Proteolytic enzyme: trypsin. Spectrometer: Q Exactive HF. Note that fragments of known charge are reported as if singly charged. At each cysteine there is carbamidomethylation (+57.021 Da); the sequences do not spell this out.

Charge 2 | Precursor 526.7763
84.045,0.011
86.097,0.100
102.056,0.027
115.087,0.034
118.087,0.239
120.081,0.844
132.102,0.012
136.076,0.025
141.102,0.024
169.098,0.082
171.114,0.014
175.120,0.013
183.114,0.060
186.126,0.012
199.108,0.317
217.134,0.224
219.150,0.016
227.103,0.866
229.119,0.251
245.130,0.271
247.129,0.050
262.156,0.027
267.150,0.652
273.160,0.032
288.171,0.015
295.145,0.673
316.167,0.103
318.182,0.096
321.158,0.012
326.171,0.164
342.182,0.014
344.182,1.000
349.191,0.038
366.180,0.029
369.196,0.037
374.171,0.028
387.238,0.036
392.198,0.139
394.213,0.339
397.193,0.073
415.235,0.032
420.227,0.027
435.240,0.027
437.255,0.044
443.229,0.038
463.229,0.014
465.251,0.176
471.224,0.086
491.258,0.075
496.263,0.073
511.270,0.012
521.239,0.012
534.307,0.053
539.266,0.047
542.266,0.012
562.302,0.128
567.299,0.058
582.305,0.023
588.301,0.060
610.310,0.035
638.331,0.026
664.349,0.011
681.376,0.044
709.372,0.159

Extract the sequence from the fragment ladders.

Precursor record: m/z 526.7763 | charge 2+ | neutral mass 1051.538 Da.

y-ion ladder, read starting at the C-terminus, from H2O plus a proton (19.018):
y1 118.087: +99.069 = V
y2 247.129: +129.042 = E
y3 344.182: +97.053 = P
y5 588.301: +244.119 = maybe F + P, or L/I + M; order not shown
MH+ exceeds the last y ion by 464.24, corresponding to a stretch of undetermined residues

b-ion ladder, read starting at the N-terminus, from a single proton (1.007):
b2 295.145: +294.138 = perhaps F + F
b3 394.213: +99.068 = V
b4 465.251: +71.038 = A
b5 562.302: +97.051 = P
b6 709.372: +147.070 = F
Difference between MH+ less water and the last b ion: 325.16 = a stretch of undetermined residues

Sequence with mass gaps: {294.138}VAPFPEV.

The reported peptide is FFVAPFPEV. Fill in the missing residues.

294.138: FF, 294.137 by calculation
Peptide mass: 1051.538 Da (calculated).

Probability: 99%
Annotation:
| m/z | ion |
|---|---|
| 344.182 | y3 |
| 227.103 | internal PE |
| 120.081 | F immonium |
| 295.145 | b2 |
| 267.150 | a2 |
| 394.213 | b3 |
| 199.108 | internal PE-CO |
| 245.130 | internal PF |
| 229.119 | y2-H2O |
| 118.087 | y1 |
| 217.134 | internal PF-CO |
| 465.251 | b4 |
| 326.171 | y3-H2O |
| 709.372 | b6 |
| 562.302 | b5 |
| 316.167 | internal APF |
| 318.182 | internal FVA |
| 471.224 | internal PFPE |
| 169.098 | internal AP |
| 588.301 | y5 |
| 534.307 | a5 |
| 247.129 | y2 |
| 681.376 | a6 |
| 437.255 | a4 |
| 415.235 | internal FVAP |
| 374.171 | internal FPE |
| 102.056 | E immonium |
| 141.102 | internal AP-CO |
| 342.182 | internal PFP |
| 171.114 | internal VA |
| 84.045 | E-H2O immonium |